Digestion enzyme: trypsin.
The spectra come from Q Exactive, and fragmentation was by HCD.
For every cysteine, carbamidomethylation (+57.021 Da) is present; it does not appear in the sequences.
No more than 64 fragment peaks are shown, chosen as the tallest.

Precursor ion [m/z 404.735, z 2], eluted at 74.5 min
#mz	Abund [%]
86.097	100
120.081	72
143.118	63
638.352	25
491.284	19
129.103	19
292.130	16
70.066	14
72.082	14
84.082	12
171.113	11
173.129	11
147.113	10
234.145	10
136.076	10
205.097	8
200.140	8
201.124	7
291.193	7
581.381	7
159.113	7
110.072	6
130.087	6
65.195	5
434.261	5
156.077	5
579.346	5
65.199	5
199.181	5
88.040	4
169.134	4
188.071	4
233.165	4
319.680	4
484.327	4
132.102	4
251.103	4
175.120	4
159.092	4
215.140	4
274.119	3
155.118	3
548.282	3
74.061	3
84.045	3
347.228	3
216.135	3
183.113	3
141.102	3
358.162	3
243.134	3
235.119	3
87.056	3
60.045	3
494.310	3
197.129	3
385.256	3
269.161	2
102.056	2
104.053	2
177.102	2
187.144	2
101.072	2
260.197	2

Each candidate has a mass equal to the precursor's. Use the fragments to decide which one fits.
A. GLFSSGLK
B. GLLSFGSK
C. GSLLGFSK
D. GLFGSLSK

D
Matched b and y ions per candidate: 6 for A, 5 for B, 2 for C and 8 for D.

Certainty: 0.99
Explained peaks: 147.113 (y1), 234.145 (y2), 347.228 (y3), 434.261 (y4), 491.284 (y5), 638.352 (y6), 319.680 (y6^2), 171.113 (b2), 129.103 (y1-18), 130.087 (y1-17), 216.135 (y2-18), 143.118 (a2), 173.129 (int. SL-28), 177.102 (int. FG-28), 183.113 (int. SL-18), 201.124 (int. SL), 205.097 (int. FG), 274.119 (int. FGS-18), 292.130 (int. FGS), 60.045 (immonium S), 84.082 (immonium K-17), 86.097 (immonium L/I), 120.081 (immonium F)